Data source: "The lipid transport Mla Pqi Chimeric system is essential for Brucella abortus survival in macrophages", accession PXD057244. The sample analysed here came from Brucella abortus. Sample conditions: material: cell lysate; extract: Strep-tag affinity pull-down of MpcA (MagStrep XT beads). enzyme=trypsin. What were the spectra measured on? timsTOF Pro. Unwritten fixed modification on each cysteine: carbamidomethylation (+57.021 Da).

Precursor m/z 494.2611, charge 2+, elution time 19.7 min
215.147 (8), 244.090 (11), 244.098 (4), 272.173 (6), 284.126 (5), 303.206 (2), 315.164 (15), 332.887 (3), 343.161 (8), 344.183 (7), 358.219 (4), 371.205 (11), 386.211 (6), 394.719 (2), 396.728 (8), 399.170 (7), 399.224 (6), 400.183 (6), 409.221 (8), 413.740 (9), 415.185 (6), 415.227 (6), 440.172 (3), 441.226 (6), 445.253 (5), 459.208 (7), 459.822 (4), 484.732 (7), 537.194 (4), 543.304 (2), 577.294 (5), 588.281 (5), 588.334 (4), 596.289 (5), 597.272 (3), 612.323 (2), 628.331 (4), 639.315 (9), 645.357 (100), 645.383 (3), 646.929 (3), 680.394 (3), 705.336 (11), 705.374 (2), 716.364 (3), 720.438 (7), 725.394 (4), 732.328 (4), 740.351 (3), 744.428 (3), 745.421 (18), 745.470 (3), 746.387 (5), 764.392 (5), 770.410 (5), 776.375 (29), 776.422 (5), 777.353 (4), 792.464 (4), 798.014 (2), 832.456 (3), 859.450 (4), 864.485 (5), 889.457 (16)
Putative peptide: GADVGGDLVGK (near certain, 99%)
Modified residues: none
Formula: C41H70N12O16
Explained intensity: 33%
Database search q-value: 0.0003
Source protein: K(+)-insensitive pyrophosphate-energized proton pump (hppA, Q57DX9)
Position in protein: 191-201
Species: Brucella abortus
Measured neutral mass: 986.508 Da
Order not fixed by the main ion series: G1-A2, G6-L8, V9-K11
Labelled peaks: 244.090 b3, 303.206 y3, 315.164 a4, 343.161 b4, 400.183 b5, 588.334 y6, 628.331 y7-17, 645.357 y7, 744.428 y8, 859.450 y9